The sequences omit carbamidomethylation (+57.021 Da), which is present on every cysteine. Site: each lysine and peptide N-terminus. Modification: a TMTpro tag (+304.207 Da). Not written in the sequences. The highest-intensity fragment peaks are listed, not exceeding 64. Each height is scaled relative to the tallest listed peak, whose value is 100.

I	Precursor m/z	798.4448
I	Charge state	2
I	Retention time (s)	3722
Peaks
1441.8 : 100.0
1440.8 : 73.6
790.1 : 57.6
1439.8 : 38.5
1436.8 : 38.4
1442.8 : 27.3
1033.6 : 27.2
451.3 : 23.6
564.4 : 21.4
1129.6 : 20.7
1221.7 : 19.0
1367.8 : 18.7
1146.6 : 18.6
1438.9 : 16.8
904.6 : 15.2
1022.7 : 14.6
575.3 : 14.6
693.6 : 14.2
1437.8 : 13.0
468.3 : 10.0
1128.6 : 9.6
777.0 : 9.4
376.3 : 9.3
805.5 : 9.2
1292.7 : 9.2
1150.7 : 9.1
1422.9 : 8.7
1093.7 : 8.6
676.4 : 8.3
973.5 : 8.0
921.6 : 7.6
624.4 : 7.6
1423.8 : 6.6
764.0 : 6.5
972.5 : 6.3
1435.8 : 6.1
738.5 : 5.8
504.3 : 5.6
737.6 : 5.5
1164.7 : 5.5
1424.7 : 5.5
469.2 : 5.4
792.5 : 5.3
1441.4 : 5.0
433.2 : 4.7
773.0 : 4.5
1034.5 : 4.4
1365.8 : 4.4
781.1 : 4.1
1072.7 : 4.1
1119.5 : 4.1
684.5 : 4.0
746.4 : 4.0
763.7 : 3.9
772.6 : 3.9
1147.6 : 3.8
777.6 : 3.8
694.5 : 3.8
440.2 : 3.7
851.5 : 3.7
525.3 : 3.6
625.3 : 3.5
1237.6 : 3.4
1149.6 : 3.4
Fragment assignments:
mz,ion
972.5,y9
1128.6,y11
468.3,b1
525.3,b2
624.4,b3
737.6,b4
851.5,b5
1149.6,b8
440.2,a1
625.3,b3 13C
Candidate: YGVLNQGISANR
Match confidence: high
Also possible: -
Mods: only the fixed ones | Elemental formula: C63[13C]7H115N19[15N]2O21 | Calculated mass: 1594.8752 Da | Precursor error: -0.1 ppm | Explained intensity: 7% | Bonds covered: 6 of 11 | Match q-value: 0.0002 | From protein: Acylhydrolase (KY5_6656c, A0A291QJN2) | Position in protein: 421-432 | Order not shown by the fragments: Q6-I8, S9-R12

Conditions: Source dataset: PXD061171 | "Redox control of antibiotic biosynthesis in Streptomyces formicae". The sample was prepared from Streptomyces formicae. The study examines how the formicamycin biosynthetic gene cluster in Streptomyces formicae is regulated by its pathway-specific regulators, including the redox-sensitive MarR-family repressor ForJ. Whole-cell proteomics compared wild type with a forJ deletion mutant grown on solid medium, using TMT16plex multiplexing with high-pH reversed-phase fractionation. Recorded for this sample: material: whole-cell biomass; medium: SFM agar; time: 5 days growth. Peptides were generated by digestion with trypsin. Instrument = Orbitrap Eclipse; fragmentation = CID. Fragment tolerance: 0.5 m/z.